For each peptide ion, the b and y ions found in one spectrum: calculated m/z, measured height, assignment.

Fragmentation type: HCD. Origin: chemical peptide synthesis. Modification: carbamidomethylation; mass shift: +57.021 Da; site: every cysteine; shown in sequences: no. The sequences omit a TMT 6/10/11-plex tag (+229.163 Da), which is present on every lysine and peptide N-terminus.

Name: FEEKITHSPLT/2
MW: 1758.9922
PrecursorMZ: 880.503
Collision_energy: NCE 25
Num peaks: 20
233.150 1 y2+
330.202 9 y3+
377.239 2 b1+
417.234 5 y4+
506.281 3 b2+
553.337 2 b5++
554.293 4 y5+
603.860 3 b6++
635.324 2 b3+
655.341 4 y6+
672.390 32 b7++
715.906 100 b8++
764.432 5 b9++
820.974 54 b10++
992.582 3 b4+
1105.666 5 b5+
1125.683 2 y8+
1206.714 4 b6+
1343.772 3 b7+
1430.804 5 b8+

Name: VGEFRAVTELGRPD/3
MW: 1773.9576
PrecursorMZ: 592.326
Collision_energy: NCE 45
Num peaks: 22
134.045 1 y1+
231.098 100 y2+
329.239 20 b1+
386.260 20 b2+
387.199 3 y3+
409.740 16 b5++
444.220 13 y4+
445.258 2 b6++
494.793 4 b7++
515.303 70 b3+
545.316 7 b8++
557.304 35 y5+
609.838 26 b9++
630.838 14 y11++
662.371 15 b4+
666.380 6 b10++
686.347 11 y6+
694.890 8 b11++
723.870 6 y13++
787.394 26 y7+
886.463 12 y8+
957.500 15 y9+

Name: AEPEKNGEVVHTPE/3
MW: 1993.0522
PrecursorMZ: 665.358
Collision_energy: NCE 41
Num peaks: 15
245.113 4 y2+
301.207 8 b1+
346.161 25 y3+
430.250 20 b2+
483.220 2 y4+
507.305 5 b5++
564.327 5 b6++
592.837 10 b7++
656.345 4 b4+
657.359 100 b8++
706.893 57 b9++
756.427 24 b10++
824.957 2 b11++
1313.710 4 b8+
1412.779 2 b9+